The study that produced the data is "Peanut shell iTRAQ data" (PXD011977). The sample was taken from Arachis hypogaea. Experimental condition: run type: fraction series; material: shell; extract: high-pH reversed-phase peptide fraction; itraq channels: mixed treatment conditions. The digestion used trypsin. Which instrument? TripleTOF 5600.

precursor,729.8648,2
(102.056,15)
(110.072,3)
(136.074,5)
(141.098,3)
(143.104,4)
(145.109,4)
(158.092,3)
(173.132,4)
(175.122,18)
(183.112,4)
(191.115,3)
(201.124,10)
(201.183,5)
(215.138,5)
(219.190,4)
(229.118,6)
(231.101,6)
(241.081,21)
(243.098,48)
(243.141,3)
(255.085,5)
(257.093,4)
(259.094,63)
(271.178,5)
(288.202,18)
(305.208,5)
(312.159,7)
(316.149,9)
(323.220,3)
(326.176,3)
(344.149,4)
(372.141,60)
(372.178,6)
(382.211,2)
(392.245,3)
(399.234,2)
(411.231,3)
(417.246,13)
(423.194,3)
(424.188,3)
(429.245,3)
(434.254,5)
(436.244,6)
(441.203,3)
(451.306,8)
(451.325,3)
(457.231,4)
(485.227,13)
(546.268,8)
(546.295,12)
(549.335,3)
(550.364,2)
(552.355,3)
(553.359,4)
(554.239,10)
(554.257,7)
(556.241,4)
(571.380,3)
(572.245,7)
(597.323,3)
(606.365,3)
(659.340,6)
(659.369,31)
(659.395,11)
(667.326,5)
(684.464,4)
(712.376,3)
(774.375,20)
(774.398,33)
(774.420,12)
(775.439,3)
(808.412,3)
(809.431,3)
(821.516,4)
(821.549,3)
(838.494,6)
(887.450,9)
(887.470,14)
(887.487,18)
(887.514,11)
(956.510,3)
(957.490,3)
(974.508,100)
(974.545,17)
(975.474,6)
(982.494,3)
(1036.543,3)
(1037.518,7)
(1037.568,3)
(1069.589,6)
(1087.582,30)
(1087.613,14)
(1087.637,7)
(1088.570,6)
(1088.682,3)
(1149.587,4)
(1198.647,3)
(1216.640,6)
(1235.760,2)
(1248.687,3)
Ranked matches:
  (ac)-AEELSLDLEELR: very strong
Chemical formula: C62H103N15O25
Theoretical neutral mass: 1457.7250 Da
Error: -6.8 ppm
Bonds covered: 10 of 11
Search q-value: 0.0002
Measured neutral mass: 1457.715 Da
Peak assignments:
* 175.122 = y1
* 288.202 = y2
* 417.246 = y3
* 546.295 = y4
* 659.369 = y5
* 774.398 = y6
* 887.487 = y7
* 974.508 = y8
* 1087.613 = y9
* 1216.640 = y10
* 243.098 = b2
* 372.141 = b3
* 485.227 = b4
* 572.245 = b5
* 158.092 = y1-17
* 271.178 = y2-17
* 399.234 = y3-18
* 956.510 = y8-18
* 957.490 = y8-17
* 1069.589 = y9-18
* 1198.647 = y10-18
* 554.239 = b5-18
* 667.326 = b6-18
* 344.149 = a3
* 457.231 = a4
* 183.112 = LS-18 internal
* 201.124 = LS internal
* 229.118 = LD internal
* 241.081 = EE-18 internal
* 259.094 = EE internal
* 316.149 = SLD internal
* 372.178 = EEL internal
* 102.056 = imm(E)